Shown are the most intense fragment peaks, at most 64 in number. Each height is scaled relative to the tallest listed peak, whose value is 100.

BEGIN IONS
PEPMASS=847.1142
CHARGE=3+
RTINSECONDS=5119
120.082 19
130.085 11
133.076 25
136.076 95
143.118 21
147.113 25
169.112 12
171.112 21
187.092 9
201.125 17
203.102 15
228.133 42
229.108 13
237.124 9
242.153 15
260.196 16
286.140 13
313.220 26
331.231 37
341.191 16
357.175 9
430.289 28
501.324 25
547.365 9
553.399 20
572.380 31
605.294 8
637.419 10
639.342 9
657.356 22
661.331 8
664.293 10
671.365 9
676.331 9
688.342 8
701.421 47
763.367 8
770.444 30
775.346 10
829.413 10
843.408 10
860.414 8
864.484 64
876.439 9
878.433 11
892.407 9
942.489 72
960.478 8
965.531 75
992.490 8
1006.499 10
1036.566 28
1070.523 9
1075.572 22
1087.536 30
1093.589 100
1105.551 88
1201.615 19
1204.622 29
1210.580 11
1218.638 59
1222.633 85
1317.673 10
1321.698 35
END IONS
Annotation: 147.113 = y1 +K, 260.196 = y2 +L, 331.231 = y3 +A, 572.380 = y6 +AAV, 701.421 = y7 +E, 864.484 = y8 +Y, 965.531 = y9 +T, 1036.566 = y10 +A, 1093.589 = y11 +G, 1222.633 = y12 +E, 1321.698 = y13 +V, 171.112 = b2 +VA, 228.133 = b3 +G, 657.356 = b7, 770.444 = b8 +I, 942.489 = b10 +GD, 1105.551 = b11 +Y, 1218.638 = b12 +L, 130.085 = y1-17, 1075.572 = y11-18, 1204.622 = y12-18, 876.439 = y17-18^2, 639.342 = b7-18, 1087.536 = b11-18, 1201.615 = b12-17, 143.118 = a2, 203.102 = TT internal, 286.140 = IGD internal, 357.175 = VEGA internal, 136.076 = immonium Y
First choice: VAGITTNIGDYLVEGATYEAAVALK - 99%
PTMs: none; Mass error: -0.4 ppm; Matched intensity: 73%; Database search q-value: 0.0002; Observed mass: 2538.321 Da; Order not fixed by the main ion series: V1-A2, I4-N7, G9-D10, A20-V22

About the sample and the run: The protease used was trypsin.